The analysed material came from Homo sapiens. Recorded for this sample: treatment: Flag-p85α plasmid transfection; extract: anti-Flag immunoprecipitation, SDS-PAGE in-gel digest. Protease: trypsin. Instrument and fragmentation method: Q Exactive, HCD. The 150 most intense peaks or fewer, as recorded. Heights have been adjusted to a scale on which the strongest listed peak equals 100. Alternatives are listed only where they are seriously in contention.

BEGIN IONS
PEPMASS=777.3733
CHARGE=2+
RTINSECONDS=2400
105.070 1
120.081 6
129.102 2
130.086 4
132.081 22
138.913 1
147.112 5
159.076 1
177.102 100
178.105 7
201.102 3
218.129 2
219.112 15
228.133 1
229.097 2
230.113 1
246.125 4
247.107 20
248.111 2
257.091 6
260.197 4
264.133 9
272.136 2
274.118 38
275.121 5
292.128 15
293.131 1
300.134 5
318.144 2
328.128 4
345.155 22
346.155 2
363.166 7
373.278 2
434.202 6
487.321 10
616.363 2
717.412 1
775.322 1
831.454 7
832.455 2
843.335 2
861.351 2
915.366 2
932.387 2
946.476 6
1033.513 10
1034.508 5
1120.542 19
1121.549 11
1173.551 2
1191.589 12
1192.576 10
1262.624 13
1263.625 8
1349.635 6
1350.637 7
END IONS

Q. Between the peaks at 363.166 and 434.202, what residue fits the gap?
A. Measured gap 71.036 versus residue mass 71.037: a match to alanine (A).

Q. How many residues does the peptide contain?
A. 14 residues in total.

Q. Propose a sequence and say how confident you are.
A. [Carbamidomethyl]-FSAASSDNTENLIK
Est. probability: 85%

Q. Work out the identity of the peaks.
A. imm(F) = 120.081 | y1-H2O+ = 129.102 | y1-NH3+ = 130.086 | y1+ = 147.112 | SA internal = 159.076 | a1+ = 177.102 | a1+ 13C = 178.105 | NL internal = 228.133 | SAA internal = 230.113 | y2+ = 260.197 | a2+ = 264.133 | b2-H2O+ = 274.118 | b2-H2O+ 13C = 275.121 | b2+ = 292.128 | b2+ 13C = 293.131 | b3-H2O+ = 345.155 | b3-H2O+ 13C = 346.155 | b3+ = 363.166 | y3+ = 373.278 | b4+ = 434.202 | y4+ = 487.321 | y5+ = 616.363 | y6+ = 717.412 | y7+ = 831.454 | y7+ 13C = 832.455 | y8+ = 946.476 | y9+ = 1033.513 | y9+ 13C = 1034.508 | y10+ = 1120.542 | y10+ 13C = 1121.549 | y11+ = 1191.589 | y12+ = 1262.624 | y12+ 13C = 1263.625 | y13+ = 1349.635 | y13+ 13C = 1350.637

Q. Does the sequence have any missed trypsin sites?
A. No missed sites.

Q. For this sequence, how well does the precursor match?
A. The mass error is -3.1 ppm, as the calculated m/z is 777.3757.

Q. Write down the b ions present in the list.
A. b2, b3 and b4.